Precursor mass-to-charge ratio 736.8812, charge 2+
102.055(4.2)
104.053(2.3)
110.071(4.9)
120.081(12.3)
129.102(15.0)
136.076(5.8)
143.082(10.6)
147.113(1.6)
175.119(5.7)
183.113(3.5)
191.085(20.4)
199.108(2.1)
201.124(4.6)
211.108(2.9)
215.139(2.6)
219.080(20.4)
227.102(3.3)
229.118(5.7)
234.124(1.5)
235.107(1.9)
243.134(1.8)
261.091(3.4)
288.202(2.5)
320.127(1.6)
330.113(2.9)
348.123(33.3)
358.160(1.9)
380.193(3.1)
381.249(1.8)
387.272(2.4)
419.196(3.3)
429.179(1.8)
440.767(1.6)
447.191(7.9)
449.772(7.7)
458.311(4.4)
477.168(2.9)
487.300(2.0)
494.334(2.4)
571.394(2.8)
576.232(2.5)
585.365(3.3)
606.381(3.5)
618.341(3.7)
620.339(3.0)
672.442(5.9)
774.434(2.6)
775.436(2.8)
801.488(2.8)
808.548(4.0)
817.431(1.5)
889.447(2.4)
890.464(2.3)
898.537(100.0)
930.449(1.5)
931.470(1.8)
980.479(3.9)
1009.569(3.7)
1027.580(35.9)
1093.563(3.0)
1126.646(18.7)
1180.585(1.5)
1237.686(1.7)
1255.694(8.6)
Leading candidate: IEHLYLDEWVR
Assignment confidence: 90%
Modifications: none
Chemical formula: C69H101N17O19
Error: +1.3 ppm
Intensity explained: 8%
Taxon: Akkermansia muciniphila
Assignments:
102.055	imm E
110.071	imm H
136.076	imm Y
175.119	y1
215.139	a2
243.134	b2
380.193	b3
817.431	y6
980.479	y7
1093.563	y8

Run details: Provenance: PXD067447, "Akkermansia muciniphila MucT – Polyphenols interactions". The sample material stems from Akkermansia muciniphila ATCC BAA-835. Experimental condition: strain: MucT (ATCC BAA-835); material: cells; medium: basal medium; treatment: vehicle control; time: 12 h. Peptides were generated by digestion with trypsin. Measured on Orbitrap Exploris 480 (HCD).